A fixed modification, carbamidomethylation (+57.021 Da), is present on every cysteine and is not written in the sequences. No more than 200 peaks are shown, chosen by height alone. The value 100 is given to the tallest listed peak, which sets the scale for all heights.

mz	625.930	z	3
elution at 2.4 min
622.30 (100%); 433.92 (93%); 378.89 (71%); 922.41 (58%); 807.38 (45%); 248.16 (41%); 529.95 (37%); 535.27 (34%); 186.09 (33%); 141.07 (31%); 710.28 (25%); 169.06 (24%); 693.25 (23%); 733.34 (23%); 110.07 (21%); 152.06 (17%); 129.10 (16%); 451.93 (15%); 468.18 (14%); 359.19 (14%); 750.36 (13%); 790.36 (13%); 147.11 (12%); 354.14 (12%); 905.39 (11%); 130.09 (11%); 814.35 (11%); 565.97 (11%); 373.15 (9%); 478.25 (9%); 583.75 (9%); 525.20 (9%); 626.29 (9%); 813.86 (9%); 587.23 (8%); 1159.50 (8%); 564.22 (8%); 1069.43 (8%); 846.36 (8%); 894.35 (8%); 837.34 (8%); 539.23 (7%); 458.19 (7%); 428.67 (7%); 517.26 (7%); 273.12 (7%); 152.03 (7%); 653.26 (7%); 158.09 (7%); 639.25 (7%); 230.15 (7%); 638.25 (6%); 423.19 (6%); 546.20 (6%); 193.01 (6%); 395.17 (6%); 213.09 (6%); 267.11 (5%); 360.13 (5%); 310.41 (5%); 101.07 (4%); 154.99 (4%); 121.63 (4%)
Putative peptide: ANSEHNGPM(ox)DGQSGTETK (confidence 99%)
Calculated mass: 1874.7701 Da
Bonds covered: 12 of 17
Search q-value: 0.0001
Precursor neutral mass: 1874.768 Da
Order not fixed by the main ion series: A1-N2, E4-N6, P8-M9, T15-E16
Fragment matches:
  622.30 y6
  922.41 y9
  807.38 y8
  248.16 y2
  535.27 y5
  186.09 b2
  710.28 b7
  169.06 b2-NH3
  693.25 b7-NH3
  733.34 y7-NH3
  110.07 imm(H)
  129.10 y1-H2O
  468.18 NSEH internal
  359.19 y3-H2O
  750.36 y7
  790.36 y8-NH3
  147.11 y1
  354.14 SEH internal
  905.39 y9-NH3
  130.09 y1-NH3
  478.25 y4
  583.75 y11(2+)
  894.35 y17-NH3(2+)
  837.34 y16-NH3(2+)
  517.26 y5-H2O
  273.12 b3
  653.26 b6
  158.09 a2
  230.15 y2-H2O
  395.17 b8-H2O(2+)
  267.11 EH internal
  101.07 imm(Q)

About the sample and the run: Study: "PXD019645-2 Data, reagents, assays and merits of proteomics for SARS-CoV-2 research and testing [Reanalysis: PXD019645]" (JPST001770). The protein sample was treated with trypsin for digestion. Mass spectrometer: Orbitrap Fusion Lumos.